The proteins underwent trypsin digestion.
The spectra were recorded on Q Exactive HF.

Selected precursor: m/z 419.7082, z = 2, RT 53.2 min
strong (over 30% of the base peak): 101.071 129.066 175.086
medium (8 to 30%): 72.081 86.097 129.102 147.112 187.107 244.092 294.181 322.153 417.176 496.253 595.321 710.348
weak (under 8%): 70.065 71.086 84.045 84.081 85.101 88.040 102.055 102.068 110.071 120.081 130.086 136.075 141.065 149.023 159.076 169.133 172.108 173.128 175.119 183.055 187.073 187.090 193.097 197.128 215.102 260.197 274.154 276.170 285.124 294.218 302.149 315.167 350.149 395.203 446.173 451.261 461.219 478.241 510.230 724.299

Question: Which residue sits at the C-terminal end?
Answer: It is lysine (K).

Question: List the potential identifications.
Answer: GADVW[+15.9949]FK
Confidence in the match: 90%

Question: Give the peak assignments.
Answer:
- immonium V, 72.08
- immonium K-NH3, 84.08
- immonium D, 88.04
- a2, 101.07
- immonium F, 120.08
- b2, 129.07
- y1-H2O, 129.10
- y1-NH3, 130.09
- y1, 147.11
- internal DV-CO, 187.11
- internal DV, 215.10
- b3, 244.09
- internal VW[+15.9949]-CO, 274.15
- y2-H2O, 276.17
- y2, 294.18
- internal VW[+15.9949], 302.15
- internal W[+15.9949]F-CO, 322.15
- internal W[+15.9949]F, 350.15
- internal DVW[+15.9949], 417.18
- y3-H2O, 478.24
- y3, 496.25
- y4, 595.32
- y5, 710.35